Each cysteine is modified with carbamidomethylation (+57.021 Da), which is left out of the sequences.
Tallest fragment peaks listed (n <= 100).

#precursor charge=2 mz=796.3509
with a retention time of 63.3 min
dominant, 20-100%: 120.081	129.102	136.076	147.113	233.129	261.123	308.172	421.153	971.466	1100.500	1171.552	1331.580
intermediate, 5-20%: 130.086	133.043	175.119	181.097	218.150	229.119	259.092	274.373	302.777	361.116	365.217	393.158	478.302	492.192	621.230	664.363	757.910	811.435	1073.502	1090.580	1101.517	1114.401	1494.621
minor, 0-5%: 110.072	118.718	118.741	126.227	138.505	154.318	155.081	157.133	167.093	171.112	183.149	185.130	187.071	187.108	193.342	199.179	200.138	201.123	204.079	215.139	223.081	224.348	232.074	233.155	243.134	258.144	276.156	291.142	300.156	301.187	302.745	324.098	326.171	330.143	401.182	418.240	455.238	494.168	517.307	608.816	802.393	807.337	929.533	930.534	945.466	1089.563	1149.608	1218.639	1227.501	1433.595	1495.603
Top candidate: PYCAECFGELFAK
Assignment confidence: very strong
PTMs: only the fixed ones
Chemical formula: C72H102N16O21S2
Error: +1.6 ppm
Share of listed intensity explained: 71%
Backbone bonds with an ion: 11 of 12
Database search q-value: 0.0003
Species: Drosophila melanogaster
Explained peaks:
  120.081 Imm-F
  129.102 y1-H2O+
  130.086 y1-NH3+
  133.043 Imm-C(cam)
  136.076 Imm-Y
  147.113 y1+
  187.071 internal GE
  200.138 y2-H2O+
  201.123 y2-NH3+
  204.079 internal CA-CO
  215.139 internal EL-CO
  218.150 y2+
  232.074 internal CA
  233.129 a2+
  243.134 internal EL
  261.123 b2+
  300.156 internal GEL
  361.116 internal CAE
  365.217 y3+
  393.158 a3+
  421.153 b3+
  478.302 y4+
  492.192 b4+
  494.168 internal ECFG
  621.230 b5+
  664.363 y6+
  811.435 y7+
  971.466 y8+
  1100.500 y9+
  1114.401 b9+
  1171.552 y10+
  1331.580 y11+
  1494.621 y12+

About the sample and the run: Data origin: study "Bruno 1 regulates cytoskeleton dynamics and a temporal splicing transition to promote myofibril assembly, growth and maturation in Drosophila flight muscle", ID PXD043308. The sample analysed here came from Drosophila melanogaster. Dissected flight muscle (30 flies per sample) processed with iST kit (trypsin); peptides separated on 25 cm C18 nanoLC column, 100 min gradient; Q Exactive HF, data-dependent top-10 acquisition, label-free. The sample was digested using trypsin. Spectra were recorded on Q Exactive HF using HCD fragmentation.